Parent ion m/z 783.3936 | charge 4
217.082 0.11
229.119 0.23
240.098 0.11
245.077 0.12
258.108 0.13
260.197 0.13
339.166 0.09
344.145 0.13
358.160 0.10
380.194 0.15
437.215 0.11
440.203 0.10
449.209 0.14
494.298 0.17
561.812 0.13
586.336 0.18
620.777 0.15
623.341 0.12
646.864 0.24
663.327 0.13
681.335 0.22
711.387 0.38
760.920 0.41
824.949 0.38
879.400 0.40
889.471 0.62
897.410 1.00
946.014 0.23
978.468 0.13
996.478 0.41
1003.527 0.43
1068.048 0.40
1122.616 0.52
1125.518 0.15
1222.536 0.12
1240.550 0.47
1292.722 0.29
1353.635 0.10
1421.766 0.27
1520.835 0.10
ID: ELHGPFSEVEDLEQVEGISGKQVESFLK (99%)
PTMs: none | Precursor error: -1.7 ppm | Matched intensity: 97% | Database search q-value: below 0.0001 | Source protein: Kinesin-like protein KIF22 (Kif22, Q3V300) | Protein positions: 618-645 | Protein's organism: Mus musculus | Precursor neutral mass: 3129.545 Da
Peak identities: 217.08: internal-SE | 229.12: internal-EV | 240.10: internal-EQ-H2O | 245.08: internal-ED | 258.11: internal-EQ | 260.20: y2 | 344.15: internal-VED | 358.16: internal-EVE | 380.19: b3 | 437.22: b4 | 440.20: b8-H2O(2+) | 449.21: b8(2+) | 494.30: y4 | 561.81: y10(2+) | 620.78: b11(2+) | 623.34: y5 | 646.86: y12(2+) | 663.33: b6-H2O | 681.34: b6 | 711.39: y13(2+) | 760.92: y14(2+) | 824.95: y15(2+) | 879.40: b8-H2O | 889.47: y16(2+) | 897.41: b8 | 946.01: y17(2+) | 978.47: b9-H2O | 996.48: b9 | 1003.53: y18(2+) | 1068.05: y19(2+) | 1122.62: y10 | 1125.52: b10 | 1222.54: b11-H2O | 1240.55: b11 | 1292.72: y12 | 1353.64: b12 | 1421.77: y13 | 1520.84: y14

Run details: Organism: Mus musculus. The sample: material: nuclear extract; extract: GFP-trap immunoprecipitate. The peptides result from digestion with trypsin. The measurements used Q Exactive HF-X as the mass spectrometer and HCD for fragmentation.